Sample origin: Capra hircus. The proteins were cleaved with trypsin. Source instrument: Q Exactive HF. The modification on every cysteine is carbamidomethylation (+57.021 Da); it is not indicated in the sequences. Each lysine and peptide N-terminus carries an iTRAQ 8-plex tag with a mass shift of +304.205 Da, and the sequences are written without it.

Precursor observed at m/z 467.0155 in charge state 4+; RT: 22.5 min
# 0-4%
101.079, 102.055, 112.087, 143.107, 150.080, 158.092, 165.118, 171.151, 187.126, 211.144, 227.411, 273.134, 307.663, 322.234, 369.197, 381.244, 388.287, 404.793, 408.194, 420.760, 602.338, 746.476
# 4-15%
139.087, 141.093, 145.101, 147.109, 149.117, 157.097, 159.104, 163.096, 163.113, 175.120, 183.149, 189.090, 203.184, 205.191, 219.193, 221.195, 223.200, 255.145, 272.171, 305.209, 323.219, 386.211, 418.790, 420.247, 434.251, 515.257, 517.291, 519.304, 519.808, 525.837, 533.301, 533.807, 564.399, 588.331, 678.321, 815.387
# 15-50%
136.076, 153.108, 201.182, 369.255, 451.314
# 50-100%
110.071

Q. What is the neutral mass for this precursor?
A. That works out to 1864.033 Da: (m/z − 1.00728) × 4.

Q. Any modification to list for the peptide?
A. None.

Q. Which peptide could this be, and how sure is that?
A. KVVDHYENPR (99%)

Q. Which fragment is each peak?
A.
175.120  y1
272.171  y2
386.211  y3
515.257  y4
678.321  y5
815.387  y6
408.194  y6^2
369.255  b1^2
418.790  b2^2
525.837  b4^2
158.092  y1-17
255.145  y2-17
102.055  Imm-E
110.071  Imm-H
112.087  Imm-R-17
136.076  Imm-Y

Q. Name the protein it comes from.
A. Iron-sulfur cluster assembly enzyme ISCU (A0A8C2Y089), residues 38 to 47; number of other genes with the same peptide: 1.